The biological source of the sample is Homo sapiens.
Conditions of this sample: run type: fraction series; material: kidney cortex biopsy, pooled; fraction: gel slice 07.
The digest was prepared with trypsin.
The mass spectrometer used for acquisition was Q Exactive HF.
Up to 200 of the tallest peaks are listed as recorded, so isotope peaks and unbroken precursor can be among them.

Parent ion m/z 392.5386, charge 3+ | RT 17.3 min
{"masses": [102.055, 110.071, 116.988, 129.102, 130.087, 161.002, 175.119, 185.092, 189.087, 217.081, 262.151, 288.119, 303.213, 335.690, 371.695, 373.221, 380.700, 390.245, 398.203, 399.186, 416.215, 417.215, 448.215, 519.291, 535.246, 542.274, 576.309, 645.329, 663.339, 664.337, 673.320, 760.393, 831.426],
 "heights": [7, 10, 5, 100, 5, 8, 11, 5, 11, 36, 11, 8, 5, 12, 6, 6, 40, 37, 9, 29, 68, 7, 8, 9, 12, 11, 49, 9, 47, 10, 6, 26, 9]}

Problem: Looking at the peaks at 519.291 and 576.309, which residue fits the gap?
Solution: The gap comes to 57.018. The residue that fits is glycine (G), residue mass 57.021.

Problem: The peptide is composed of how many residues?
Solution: 11 residues in total.

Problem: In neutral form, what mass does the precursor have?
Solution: A neutral mass of 1174.594 Da follows from (m/z − 1.00728) × 3.

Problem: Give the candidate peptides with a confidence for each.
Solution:
1. KSEAPSGESRK - firm, 99%

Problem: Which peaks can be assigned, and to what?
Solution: 102.055 [Imm-E]; 129.102 [y1-H2O]; 130.087 [y1-NH3]; 185.092 [PS internal]; 189.087 [SE-CO internal]; 217.081 [SE internal]; 288.119 [SEA internal]; 303.213 [y2]; 371.695 [y7-H2O²⁺]; 373.221 [y3-NH3]; 380.700 [y7²⁺]; 390.245 [y3]; 398.203 [b4-H2O]; 399.186 [b4-NH3]; 416.215 [b4]; 417.215 [b4 M+1]; 519.291 [y4]; 576.309 [y5]; 645.329 [y6-H2O]; 663.339 [y6]; 664.337 [y6 M+1]; 760.393 [y7]; 831.426 [y8]

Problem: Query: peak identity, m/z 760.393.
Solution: m/z 760.393 is assigned as y7, that is, the last 7 residues (PSGESRK), charge 1+.